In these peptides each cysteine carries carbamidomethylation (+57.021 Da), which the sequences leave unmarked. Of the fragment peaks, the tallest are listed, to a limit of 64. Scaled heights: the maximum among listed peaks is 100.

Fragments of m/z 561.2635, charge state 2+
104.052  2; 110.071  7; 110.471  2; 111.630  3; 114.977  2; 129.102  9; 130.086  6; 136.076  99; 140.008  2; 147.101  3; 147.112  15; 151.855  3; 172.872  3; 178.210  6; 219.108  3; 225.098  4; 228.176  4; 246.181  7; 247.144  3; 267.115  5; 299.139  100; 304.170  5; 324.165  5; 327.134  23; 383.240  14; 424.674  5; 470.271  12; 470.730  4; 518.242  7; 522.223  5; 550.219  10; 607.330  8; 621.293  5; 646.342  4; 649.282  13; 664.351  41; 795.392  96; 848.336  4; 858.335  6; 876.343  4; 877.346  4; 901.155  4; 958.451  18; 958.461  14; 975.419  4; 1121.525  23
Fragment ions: 147.112 -> y1, 246.181 -> y2, 383.240 -> y3, 470.271 -> y4, 607.330 -> y5, 304.170 -> y5++, 664.351 -> y6, 795.392 -> y7, 958.461 -> y8, 327.134 -> b2, 876.343 -> b7, 975.419 -> b8, 129.102 -> y1-H2O, 130.086 -> y1-NH3, 646.342 -> y6-H2O, 324.165 -> y6-NH3++, 470.730 -> y8-H2O++, 858.335 -> b7-H2O, 299.139 -> a2, 1121.525 -> p, 225.098 -> internal HS, 104.052 -> immonium M, 110.071 -> immonium H, 136.076 -> immonium Y, 877.346 -> b7 M+1
Likeliest peptide: YYMGHSHVK
Chance of being right: 99%
Not ruled out: none found
Modified residues: none
Elemental formula: C51H72N14O13S
Monoisotopic mass: 1120.5124 Da
Mass error: +0.0 ppm
Bonds covered: 8 of 8
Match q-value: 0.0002
Observed mass: 1120.512 Da

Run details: Recorded for this sample: material: cells. The digest was prepared with trypsin. Spectrometer: Orbitrap Fusion Lumos.